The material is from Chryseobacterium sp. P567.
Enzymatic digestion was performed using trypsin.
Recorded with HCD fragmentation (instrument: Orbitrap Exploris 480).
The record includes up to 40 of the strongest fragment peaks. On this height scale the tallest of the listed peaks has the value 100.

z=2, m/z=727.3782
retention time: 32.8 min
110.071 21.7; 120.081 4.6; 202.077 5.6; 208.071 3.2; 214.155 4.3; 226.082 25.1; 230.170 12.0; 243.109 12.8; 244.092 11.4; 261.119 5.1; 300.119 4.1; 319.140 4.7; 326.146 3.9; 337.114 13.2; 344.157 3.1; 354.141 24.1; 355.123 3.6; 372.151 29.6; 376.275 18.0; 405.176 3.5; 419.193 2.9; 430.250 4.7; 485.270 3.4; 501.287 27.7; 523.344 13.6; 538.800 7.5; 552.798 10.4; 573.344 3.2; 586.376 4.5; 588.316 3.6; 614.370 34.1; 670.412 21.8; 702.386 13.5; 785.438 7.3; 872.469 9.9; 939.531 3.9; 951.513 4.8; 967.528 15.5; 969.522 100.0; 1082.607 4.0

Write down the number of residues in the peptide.
Residues: 10.

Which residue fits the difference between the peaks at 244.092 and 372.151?
That is a gap of 128.059, so it matches glutamine (Q) (residue mass 128.059).

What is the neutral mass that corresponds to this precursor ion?
A neutral mass of 1452.742 Da follows from (m/z − 1.00728) × 2.

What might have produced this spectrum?
ENQIPSDFFK(+229.16)
Confidence: very high

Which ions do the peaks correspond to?
969.522 (y6+); 372.151 (b3+); 226.082 (b2-H2O+); 354.141 (b3-H2O+); 670.412 (y3+); 376.275 (y1+); 523.344 (y2+); 243.109 (internal NQ); 230.170 (cleaved tag); 244.092 (b2+); 872.469 (y5+); 785.438 (y4+); 951.513 (y6-H2O+); 120.081 (imm F); 300.119 (internal PSD); 1082.607 (y7+); 355.123 (b3-NH3+); 485.270 (y6++); 344.157 (a3+)

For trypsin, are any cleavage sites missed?
No.